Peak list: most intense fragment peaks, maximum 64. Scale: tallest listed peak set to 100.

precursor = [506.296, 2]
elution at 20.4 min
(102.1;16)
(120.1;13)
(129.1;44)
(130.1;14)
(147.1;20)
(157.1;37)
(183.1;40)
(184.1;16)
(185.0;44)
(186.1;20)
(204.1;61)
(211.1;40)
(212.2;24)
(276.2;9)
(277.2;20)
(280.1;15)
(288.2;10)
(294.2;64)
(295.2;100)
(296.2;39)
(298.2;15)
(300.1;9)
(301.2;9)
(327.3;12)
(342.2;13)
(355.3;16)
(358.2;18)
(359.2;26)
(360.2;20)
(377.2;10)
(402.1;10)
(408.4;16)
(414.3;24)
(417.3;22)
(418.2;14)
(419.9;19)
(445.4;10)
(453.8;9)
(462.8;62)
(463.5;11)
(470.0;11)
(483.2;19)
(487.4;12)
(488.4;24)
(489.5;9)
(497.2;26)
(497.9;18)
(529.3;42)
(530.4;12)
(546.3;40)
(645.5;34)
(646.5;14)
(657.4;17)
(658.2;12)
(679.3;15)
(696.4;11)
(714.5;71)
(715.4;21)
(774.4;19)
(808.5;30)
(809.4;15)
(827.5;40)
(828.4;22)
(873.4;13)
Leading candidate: SPLGKPLDGK
Probability correct: 99%
Mods: none; Molecular formula: C45H78N12O14; Share of listed intensity explained: 43%; Bond coverage: 7 of 9; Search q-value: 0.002; Protein: ATP synthase subunit alpha (atpA, B8I577); Measured neutral mass: 1010.577 Da
Annotation: 129.1 [y1-H2O+]; 147.1 [y1+]; 157.1 [a2+]; 185.0 [b2+]; 204.1 [y2+]; 280.1 [b3-H2O+]; 298.2 [b3+]; 355.3 [b4+]; 414.3 [y8++ or y4-H2O+]; 462.8 [y9++]; 483.2 [b5+]; 497.2 [parent-H2O++]; 529.3 [y5+]; 530.4 [y5+ isotope]; 657.4 [y6+]; 696.4 [y7-H2O+]; 714.5 [y7+]; 715.4 [y7+ isotope]; 808.5 [b8+]; 809.4 [b8+ isotope]; 827.5 [y8+]; 828.4 [y8+ isotope]

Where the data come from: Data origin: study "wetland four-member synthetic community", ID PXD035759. The sample: organism: Ruminiclostridium cellulolyticum + Desulfovibrio vulgaris + Methanospirillum hungatei + Methanosaeta concilii; strain: H10 + Hildenborough + JF-1 + GP6; material: cells (quad-culture cell pellet); medium: modified VM medium with 10 g/L cellulose. Digestion protease: trypsin. Spectra were recorded on LTQ Orbitrap Elite using HCD fragmentation. Fragment masses are of low resolution, good to about 0.5 m/z.